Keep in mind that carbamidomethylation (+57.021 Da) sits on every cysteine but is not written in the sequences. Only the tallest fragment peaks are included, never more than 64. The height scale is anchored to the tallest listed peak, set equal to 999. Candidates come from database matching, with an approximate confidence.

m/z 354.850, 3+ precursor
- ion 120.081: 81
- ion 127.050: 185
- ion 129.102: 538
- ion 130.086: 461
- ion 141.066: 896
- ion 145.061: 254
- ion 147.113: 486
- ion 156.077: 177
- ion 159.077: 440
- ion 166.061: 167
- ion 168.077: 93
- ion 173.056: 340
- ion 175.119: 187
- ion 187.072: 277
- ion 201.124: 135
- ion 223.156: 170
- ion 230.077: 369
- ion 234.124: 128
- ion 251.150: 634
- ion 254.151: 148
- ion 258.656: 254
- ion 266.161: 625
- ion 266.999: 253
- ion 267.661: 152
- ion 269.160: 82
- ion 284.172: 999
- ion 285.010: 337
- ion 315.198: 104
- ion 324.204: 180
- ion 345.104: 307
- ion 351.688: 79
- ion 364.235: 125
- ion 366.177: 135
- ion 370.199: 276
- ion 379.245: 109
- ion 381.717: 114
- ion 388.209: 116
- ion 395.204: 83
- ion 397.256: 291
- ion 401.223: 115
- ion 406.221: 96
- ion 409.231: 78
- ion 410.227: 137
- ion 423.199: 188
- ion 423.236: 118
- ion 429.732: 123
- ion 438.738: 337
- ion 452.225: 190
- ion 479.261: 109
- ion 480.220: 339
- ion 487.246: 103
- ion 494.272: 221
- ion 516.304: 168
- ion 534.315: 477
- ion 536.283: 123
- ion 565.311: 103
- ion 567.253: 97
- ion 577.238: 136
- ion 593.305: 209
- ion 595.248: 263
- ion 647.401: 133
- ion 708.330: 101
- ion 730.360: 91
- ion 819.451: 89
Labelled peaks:
| m/z | ion |
|---|---|
| 284.17 | y2 |
| 266.16 | y2-H2O |
| 129.10 | y1-H2O |
| 147.11 | y1 |
| 534.32 | y4 |
| 130.09 | y1-NH3 |
| 159.08 | a2 |
| 230.08 | int. DGG |
| 438.74 | y8++ |
| 345.10 | int. DGGD |
| 397.26 | y3 |
| 187.07 | b2 |
| 423.20 | int. GDIH |
| 324.20 | y5++ |
| 516.30 | y4-H2O |
| 267.66 | y4++ |
| 410.23 | y7++ |
| 366.18 | int. DIH |
| 647.40 | y5 |
| 364.24 | int. IHI |
| 429.73 | y8-H2O++ |
| 388.21 | int. HIH |
| 401.22 | y7-H2O++ |
| 381.72 | y6++ |
| 479.26 | int. DIHI |
| 379.25 | y3-H2O |
| 487.25 | y9-H2O++ |
| 819.45 | y7 |
Peptide matches: {"ADGGDIHIHK": 0.99}
Molecular formula: C45H71N15O15
Calculated mass: 1061.5254 Da
Intensity explained: 52%
Bonds covered: 8 of 9
Source protein: Uncharacterized protein KIAA0930 (KIAA0930, Q6ICG6)
Residues: 125-134
Taxon: Homo sapiens
Residues the ladder does not order: A1-D2

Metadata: organism=Homo sapiens. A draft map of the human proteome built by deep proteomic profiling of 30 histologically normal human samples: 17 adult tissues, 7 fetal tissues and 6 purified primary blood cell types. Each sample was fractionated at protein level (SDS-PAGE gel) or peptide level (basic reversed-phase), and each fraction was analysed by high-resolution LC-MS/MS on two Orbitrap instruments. Conditions of this sample: clinical group: histologically normal; time: adult; material: monocytes; extract: basic reversed-phase peptide fractionation; method: basic reversed-phase fractionation, LTQ Orbitrap Elite; fraction: 11. The enzyme used for digestion was trypsin. Fragmentation: HCD.